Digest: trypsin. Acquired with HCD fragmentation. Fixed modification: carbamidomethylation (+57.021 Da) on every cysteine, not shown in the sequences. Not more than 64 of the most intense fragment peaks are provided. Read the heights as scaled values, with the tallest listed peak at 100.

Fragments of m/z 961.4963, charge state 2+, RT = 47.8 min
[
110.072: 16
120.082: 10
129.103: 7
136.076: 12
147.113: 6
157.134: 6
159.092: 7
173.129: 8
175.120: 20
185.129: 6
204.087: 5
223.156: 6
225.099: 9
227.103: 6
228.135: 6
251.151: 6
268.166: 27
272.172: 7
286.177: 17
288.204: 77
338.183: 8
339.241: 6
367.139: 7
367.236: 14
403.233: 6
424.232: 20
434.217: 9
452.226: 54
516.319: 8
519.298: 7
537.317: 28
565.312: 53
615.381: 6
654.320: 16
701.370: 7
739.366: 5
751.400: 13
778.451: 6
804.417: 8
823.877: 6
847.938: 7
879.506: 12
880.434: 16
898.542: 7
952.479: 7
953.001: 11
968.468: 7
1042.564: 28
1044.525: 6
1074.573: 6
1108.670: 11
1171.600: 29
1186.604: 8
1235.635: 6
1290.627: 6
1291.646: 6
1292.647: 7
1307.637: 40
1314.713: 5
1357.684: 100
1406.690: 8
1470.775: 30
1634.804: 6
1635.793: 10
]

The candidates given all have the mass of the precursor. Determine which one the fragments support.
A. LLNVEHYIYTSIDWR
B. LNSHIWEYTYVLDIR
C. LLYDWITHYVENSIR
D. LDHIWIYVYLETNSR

B; LNSHIWEYTYVLDIR. Matches (b and y ions) = 1 for A, 20 for B, 4 for C and 1 for D.

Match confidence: 99%
Explained peaks:
110.072	immonium H
136.076	immonium Y
159.092	immonium W
175.120	y1
223.156	internal-HI-CO
225.099	internal-SH
228.135	b2
251.151	internal-HI
288.204	y2
338.183	internal-SHI
403.233	y3
424.232	a4
434.217	b4-H2O
452.226	b4
516.319	y4
537.317	a5
565.312	b5
615.381	y5
654.320	b10++
751.400	b6
778.451	y6
804.417	y12++
847.938	y13++
879.506	y7
880.434	b7
952.479	prec-H2O++
953.001	prec-NH3++
1042.564	y8
1171.600	y9
1357.684	y10
1406.690	b11
1470.775	y11
1634.804	b13